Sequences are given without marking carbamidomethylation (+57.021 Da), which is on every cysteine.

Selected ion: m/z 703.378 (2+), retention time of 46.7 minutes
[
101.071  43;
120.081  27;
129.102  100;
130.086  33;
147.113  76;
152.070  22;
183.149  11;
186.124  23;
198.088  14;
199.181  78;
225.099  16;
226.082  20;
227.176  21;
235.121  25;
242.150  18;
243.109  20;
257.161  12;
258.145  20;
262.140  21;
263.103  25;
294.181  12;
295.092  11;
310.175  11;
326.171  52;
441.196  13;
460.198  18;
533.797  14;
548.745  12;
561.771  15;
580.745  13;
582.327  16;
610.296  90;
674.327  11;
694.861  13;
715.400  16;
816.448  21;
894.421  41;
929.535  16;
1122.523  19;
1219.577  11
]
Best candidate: QNPHITPTELQK
ID confidence: 99%
Theoretical neutral mass: 1404.7361 Da
Intensity explained: 44%
Bond coverage: 6 of 11
Assigned peaks:
129.10 y1-H2O
147.11 y1
101.07 a1
130.09 y1-NH3
816.45 y7
243.11 b2
226.08 b2-NH3
258.15 y2-NH3
460.20 b4-NH3
715.40 y6
582.33 y10²⁺
929.54 y8
225.10 b2-H2O
533.80 y9²⁺
694.86 parent-NH3²⁺
257.16 y2-H2O
674.33 b6-NH3

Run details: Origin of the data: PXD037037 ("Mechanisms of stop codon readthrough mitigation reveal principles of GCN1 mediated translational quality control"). Organisms in this study: Caenorhabditis elegans and Homo sapiens. Cleaved with trypsin. The instrument was Q Exactive HF, and the fragmentation method was HCD.